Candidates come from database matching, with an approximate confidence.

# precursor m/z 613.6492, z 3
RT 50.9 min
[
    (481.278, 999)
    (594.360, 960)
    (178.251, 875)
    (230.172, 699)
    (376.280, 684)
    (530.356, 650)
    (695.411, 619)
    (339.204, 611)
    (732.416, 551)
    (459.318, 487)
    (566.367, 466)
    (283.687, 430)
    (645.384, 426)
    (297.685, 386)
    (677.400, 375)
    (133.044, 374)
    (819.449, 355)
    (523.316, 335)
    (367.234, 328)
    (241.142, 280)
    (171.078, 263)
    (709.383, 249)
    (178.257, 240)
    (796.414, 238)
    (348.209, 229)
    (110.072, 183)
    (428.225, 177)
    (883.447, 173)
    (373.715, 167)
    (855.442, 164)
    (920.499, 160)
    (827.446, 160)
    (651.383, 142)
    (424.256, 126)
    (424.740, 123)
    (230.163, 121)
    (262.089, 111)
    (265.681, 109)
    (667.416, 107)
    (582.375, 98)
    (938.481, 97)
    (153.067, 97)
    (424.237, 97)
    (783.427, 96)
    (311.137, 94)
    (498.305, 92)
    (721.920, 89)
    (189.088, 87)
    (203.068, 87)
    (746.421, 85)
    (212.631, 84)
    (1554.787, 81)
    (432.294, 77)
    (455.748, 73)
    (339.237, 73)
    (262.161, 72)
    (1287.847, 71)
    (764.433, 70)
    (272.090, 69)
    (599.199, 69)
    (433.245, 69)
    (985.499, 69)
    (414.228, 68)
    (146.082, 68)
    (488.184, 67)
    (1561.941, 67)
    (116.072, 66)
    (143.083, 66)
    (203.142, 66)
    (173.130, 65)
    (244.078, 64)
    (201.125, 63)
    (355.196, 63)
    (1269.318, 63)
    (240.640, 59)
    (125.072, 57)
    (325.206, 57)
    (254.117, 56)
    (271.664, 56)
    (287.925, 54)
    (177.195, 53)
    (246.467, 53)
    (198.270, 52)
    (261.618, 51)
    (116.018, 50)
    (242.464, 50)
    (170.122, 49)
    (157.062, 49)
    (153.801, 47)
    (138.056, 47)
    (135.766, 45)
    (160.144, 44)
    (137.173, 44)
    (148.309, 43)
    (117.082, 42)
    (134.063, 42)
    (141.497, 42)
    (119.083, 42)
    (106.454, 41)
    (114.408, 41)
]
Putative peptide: [TMT6plex]-HGGLTC[Carbamidomethyl]TSSN[Deamidated]AM[Oxidation]K[TMT6plex]
Match confidence: 60%
Measured neutral mass: 1837.926 Da
Interpreted peaks:
H immonium: 110.072
C(cam) immonium: 133.044
internal-TS-H2O: 171.078
internal-TS: 189.088
internal-SN[Deamidated]: 203.068
b2(2+): 212.631
y2-CH4SO(2+): 230.163
whole tag: 230.172
b3(2+): 241.142
internal-TC[Carbamidomethyl]-H2O: 244.078
internal-TC[Carbamidomethyl]: 262.089
y2(2+): 262.161
b4(2+): 297.685
b5-H2O(2+): 339.204
a1: 339.237
b5(2+): 348.209
y4(2+): 355.196
b1: 367.234
y1: 376.280
b2: 424.256
b6(2+): 428.225
y2-CH4SO: 459.318
b3: 481.278
y2: 523.316
y3-CH4SO: 530.356
a4: 566.367
b4: 594.360
y4-CH4SO: 645.384
a5: 667.416
b5-H2O: 677.400
b5: 695.411
y4: 709.383
y5-CH4SO: 732.416
y5: 796.414
y6-CH4SO: 819.449
a6: 827.446
b6: 855.442
y6: 883.447
y7-CH4SO: 920.499
b7-H2O: 938.481

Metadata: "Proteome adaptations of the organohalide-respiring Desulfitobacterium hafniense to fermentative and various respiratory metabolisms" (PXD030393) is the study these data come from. Species of origin: Desulfitobacterium hafniense DCB-2. Desulfitobacterium hafniense strain DCB-2 was grown in six conditions (pyruvate fermentation and five respiratory combinations of electron donors: pyruvate, lactate, H2; and acceptors: fumarate, the organohalide 3-chloro-4-hydroxyphenylacetate) to identify proteins linked to each energy metabolism. Triplicate cultures (18 samples) were split over two TMT10plex sets with a pooled bridge channel, each set fractionated into 12 OFF-Gel fractions. Experimental condition: strain: DCB-2; material: cells; extract: OFF-Gel peptide fraction; fraction: 09. Proteins were digested with trypsin. Data were collected with HCD fragmentation on Orbitrap Fusion Lumos.